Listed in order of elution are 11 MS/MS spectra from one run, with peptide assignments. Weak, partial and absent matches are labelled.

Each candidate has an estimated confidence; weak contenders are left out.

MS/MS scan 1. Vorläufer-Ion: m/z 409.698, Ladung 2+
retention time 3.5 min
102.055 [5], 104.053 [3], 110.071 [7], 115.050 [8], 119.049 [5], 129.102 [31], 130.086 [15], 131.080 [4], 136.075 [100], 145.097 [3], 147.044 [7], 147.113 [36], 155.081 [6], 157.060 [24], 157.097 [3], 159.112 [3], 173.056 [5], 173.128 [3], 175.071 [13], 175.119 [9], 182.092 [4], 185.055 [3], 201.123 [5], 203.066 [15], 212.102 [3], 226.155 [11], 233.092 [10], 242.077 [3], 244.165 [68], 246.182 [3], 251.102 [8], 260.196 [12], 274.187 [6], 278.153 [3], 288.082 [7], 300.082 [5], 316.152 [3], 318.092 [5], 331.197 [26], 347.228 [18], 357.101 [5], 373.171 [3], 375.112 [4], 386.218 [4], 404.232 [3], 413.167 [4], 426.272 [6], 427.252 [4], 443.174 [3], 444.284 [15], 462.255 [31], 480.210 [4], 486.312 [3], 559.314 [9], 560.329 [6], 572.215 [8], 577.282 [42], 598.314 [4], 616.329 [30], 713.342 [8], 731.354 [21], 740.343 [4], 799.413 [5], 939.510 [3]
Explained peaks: none made
Call: none found

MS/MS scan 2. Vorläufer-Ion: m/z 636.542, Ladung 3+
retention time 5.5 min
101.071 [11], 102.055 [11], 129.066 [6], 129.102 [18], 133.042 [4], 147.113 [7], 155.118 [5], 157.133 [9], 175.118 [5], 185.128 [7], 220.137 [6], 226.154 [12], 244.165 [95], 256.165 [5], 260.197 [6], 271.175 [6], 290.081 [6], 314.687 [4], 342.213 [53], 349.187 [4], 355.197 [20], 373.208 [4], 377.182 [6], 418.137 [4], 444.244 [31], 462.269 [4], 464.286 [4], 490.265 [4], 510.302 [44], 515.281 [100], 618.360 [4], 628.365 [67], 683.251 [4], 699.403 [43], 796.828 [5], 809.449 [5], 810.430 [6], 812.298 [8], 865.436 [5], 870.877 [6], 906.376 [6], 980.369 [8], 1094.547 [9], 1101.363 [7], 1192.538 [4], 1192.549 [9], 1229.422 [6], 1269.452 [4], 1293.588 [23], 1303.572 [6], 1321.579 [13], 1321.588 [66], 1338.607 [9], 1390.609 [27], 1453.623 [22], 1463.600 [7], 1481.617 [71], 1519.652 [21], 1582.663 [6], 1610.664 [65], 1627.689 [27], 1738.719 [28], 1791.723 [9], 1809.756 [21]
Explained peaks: none made
Call: unassigned

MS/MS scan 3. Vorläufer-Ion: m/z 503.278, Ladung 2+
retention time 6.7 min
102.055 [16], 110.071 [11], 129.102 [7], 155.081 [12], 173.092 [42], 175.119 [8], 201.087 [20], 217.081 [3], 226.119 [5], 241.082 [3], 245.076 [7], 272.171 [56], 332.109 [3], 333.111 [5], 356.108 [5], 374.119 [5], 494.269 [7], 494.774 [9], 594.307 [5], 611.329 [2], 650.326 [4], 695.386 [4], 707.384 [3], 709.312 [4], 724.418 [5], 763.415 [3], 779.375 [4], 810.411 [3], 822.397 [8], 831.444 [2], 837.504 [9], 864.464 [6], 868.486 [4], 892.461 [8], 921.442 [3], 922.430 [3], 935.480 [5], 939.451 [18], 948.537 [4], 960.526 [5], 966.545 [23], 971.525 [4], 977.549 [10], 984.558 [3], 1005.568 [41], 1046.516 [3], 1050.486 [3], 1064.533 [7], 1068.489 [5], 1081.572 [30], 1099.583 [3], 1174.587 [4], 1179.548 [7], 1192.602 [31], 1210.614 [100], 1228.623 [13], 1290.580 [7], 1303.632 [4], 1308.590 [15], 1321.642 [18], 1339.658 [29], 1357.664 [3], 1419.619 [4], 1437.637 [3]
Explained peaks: y1 +R 175.119, y2 +P 272.171, y6 650.326, y7 +L 763.415, b8 831.444, b2-NH3 226.119, precursor-H2O^2+ 494.269, precursor-NH3^2+ 494.774
Call: KNLSGFSPR - 45%; something unlisted - 55%

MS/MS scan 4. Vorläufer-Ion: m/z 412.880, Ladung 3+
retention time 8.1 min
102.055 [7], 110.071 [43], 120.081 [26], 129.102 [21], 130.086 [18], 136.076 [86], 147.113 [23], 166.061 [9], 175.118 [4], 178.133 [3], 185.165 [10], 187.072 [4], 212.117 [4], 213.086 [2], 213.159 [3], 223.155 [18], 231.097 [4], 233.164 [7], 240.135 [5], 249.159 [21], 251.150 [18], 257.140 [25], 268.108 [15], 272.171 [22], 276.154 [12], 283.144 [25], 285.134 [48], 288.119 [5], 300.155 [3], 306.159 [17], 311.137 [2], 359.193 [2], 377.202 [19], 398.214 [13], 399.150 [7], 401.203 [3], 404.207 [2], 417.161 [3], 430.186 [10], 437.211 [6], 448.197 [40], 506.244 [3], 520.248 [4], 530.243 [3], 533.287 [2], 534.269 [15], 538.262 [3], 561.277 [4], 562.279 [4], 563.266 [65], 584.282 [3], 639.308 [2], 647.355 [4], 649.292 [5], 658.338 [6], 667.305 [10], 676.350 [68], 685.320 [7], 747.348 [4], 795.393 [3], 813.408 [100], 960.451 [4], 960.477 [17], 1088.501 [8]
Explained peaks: y1 +R 175.118, y2 +P 272.171, y5 +MAS 561.277, y6^2+ +R 359.193, b5 520.248, b6 +R 676.350, b6-H2O 658.338, imm. H 110.071
Call: THPSPRMASPR - 25%; something unlisted - 75%

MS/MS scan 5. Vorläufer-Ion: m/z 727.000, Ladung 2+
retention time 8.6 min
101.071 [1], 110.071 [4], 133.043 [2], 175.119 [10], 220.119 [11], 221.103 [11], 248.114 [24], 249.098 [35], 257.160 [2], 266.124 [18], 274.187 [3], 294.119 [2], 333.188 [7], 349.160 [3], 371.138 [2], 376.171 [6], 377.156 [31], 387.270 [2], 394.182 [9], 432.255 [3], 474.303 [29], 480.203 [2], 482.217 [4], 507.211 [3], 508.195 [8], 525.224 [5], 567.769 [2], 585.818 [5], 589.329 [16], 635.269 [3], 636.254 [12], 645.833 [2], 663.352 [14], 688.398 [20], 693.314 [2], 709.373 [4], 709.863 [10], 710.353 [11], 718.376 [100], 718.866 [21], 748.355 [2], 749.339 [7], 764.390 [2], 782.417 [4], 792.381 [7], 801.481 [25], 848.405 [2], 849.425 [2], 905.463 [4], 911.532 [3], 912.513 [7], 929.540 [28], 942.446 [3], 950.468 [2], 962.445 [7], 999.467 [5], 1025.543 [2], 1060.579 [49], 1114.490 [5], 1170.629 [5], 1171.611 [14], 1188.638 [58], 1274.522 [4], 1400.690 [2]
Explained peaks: none made
Call: none found

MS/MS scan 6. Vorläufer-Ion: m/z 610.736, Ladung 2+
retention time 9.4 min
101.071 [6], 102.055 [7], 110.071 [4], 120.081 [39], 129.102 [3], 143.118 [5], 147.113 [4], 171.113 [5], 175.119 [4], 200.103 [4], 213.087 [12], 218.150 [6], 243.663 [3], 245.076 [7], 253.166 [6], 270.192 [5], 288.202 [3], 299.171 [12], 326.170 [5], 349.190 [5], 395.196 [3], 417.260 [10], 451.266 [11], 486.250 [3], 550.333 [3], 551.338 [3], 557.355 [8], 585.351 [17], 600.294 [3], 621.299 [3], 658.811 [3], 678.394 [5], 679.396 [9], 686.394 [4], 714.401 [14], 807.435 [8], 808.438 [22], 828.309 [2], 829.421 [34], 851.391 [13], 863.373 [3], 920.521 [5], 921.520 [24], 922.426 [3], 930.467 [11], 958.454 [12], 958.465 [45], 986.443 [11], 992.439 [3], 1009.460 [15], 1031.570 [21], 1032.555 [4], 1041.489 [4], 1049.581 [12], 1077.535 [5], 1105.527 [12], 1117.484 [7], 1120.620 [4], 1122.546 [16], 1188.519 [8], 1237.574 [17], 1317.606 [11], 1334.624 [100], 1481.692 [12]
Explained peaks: none made
Call: not identified

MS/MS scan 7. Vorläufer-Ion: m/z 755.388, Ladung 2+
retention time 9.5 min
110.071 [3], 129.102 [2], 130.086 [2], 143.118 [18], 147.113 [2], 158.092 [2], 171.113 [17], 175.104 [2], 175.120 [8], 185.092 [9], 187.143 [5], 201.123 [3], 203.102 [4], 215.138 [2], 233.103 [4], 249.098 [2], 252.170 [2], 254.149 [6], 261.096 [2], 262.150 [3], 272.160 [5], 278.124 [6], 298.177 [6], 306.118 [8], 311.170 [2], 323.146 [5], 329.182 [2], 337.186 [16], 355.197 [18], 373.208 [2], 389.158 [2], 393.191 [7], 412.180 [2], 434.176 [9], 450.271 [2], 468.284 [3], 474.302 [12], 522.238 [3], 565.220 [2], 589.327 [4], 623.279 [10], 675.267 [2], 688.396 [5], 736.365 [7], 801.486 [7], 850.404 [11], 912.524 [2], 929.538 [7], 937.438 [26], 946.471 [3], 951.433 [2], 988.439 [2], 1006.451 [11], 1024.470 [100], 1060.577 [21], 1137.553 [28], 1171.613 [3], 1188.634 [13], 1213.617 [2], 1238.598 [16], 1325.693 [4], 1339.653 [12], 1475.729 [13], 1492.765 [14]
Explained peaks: none made
Call: no peptide assigned

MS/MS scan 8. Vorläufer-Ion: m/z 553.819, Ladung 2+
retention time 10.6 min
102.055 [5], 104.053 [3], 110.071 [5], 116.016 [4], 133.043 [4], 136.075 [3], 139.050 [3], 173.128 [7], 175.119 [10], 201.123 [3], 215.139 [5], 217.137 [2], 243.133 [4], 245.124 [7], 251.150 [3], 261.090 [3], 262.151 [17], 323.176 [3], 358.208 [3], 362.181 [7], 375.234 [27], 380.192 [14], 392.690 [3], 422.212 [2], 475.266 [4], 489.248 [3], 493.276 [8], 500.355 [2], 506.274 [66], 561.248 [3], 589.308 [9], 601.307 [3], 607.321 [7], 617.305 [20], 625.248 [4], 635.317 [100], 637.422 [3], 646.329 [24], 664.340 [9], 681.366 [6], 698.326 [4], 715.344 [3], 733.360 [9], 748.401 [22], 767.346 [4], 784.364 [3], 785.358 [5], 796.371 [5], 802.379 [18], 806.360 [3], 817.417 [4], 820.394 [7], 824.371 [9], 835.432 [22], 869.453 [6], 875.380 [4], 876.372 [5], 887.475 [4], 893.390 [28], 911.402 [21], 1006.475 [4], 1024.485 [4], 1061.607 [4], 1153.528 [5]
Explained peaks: none made
Call: unknown

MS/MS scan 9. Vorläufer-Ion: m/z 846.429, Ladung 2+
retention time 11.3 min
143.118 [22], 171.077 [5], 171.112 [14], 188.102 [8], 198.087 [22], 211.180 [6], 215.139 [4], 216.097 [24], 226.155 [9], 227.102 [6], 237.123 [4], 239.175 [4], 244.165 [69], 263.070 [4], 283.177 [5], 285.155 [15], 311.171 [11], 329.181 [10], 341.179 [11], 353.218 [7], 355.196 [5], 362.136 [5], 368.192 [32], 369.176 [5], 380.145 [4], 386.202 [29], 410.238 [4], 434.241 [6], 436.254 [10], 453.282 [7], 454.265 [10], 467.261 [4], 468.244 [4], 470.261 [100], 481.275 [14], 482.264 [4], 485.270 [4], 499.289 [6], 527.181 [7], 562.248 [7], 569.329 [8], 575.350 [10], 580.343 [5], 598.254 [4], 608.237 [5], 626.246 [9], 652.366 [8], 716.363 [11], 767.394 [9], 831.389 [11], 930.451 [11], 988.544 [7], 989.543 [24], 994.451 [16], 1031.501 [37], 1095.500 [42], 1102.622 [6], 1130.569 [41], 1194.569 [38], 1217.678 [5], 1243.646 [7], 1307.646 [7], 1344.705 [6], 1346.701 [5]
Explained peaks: none made
Call: unidentified

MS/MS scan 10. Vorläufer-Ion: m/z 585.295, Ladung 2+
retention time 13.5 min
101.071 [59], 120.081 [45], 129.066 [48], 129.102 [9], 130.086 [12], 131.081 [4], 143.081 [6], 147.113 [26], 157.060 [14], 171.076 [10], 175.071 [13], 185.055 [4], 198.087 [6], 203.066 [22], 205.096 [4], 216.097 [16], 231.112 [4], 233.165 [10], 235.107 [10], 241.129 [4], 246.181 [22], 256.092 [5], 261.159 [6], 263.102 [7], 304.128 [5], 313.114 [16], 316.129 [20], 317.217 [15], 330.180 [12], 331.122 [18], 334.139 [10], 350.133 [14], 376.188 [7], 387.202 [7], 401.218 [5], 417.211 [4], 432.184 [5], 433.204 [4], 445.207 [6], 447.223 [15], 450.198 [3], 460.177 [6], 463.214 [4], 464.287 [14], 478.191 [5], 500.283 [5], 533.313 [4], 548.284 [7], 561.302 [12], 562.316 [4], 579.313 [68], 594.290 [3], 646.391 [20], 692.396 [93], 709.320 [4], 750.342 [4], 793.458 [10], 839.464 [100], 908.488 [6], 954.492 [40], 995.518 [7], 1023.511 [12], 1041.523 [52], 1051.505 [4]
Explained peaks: none made
Call: no confident match

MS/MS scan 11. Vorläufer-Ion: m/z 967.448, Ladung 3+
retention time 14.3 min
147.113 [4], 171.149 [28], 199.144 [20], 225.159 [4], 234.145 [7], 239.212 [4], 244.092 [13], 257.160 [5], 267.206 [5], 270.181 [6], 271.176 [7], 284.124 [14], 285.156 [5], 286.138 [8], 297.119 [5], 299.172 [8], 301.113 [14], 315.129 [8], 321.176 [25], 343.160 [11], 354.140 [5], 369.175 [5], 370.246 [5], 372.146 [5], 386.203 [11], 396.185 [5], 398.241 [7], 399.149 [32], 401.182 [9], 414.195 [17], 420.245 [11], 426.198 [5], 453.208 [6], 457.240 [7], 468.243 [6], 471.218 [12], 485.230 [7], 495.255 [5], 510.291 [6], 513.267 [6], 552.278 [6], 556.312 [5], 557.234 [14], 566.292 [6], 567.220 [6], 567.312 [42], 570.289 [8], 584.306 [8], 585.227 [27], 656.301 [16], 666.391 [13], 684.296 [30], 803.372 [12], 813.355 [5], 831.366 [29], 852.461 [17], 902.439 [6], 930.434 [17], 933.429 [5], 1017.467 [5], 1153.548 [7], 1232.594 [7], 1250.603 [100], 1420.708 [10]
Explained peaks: none made
Call: no reliable match

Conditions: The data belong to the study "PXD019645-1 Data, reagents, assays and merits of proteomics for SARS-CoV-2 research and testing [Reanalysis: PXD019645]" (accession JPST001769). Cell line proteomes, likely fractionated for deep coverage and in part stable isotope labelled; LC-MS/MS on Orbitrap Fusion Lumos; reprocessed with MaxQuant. Proteolysis was carried out with trypsin. The data come from Orbitrap Fusion Lumos.